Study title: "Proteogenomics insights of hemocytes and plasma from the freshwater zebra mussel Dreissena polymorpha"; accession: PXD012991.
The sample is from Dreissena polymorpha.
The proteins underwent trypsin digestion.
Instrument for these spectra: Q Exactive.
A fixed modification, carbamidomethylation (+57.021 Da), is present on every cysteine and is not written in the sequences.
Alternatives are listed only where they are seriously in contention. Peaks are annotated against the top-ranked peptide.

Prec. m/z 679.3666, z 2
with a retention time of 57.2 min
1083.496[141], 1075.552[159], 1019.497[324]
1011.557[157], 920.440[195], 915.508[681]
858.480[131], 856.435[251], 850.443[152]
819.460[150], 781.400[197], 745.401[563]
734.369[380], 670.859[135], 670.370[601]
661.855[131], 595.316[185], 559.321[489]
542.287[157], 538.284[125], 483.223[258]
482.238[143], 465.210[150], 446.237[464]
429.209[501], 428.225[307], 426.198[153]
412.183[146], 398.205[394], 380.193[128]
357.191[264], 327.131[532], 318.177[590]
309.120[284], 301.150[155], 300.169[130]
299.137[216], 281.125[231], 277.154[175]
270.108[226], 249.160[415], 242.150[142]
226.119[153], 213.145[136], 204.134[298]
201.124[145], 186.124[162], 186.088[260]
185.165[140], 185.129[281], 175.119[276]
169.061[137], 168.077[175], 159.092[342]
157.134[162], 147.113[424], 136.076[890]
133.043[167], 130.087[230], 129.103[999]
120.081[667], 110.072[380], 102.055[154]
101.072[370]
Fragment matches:
m/z 147.113: y1 +K
m/z 204.134: y2 +G
m/z 318.177: y3 +N
m/z 446.237: y4 +Q
m/z 559.321: y5 +I
m/z 745.401: y6 +W
m/z 858.480: y7 +L
m/z 915.508: y8 +G
m/z 186.088: b2 +QG
m/z 129.103: y1-H2O
m/z 130.087: y1-NH3
m/z 186.124: y2-H2O
m/z 300.169: y3-H2O
m/z 301.150: y3-NH3
m/z 428.225: y4-H2O
m/z 429.209: y4-NH3
m/z 168.077: b2-H2O
m/z 169.061: b2-NH3
m/z 270.108: b3-NH3
m/z 327.131: b4-NH3
m/z 426.198: b5-NH3
m/z 482.238: b6-H2O
m/z 483.223: b6-NH3
m/z 595.316: b7-H2O
m/z 781.400: b8-H2O
m/z 101.072: a1
m/z 670.859: prec-NH3²⁺
m/z 242.150: IQ internal
m/z 357.191: GLW internal
m/z 159.092: immonium W
Rank 1: QGTGVGLWIQNGK
Estimated probability: 99%
Mods: none | Calculated mass: 1356.7150 Da | Mass error: +2.7 ppm | Share of listed intensity explained: 53% | Bond coverage: 9 of 12 | Protein's organism: Dreissena polymorpha | Measured neutral mass: 1356.719 Da | Order not shown by the fragments: Q1-G2, T3-V5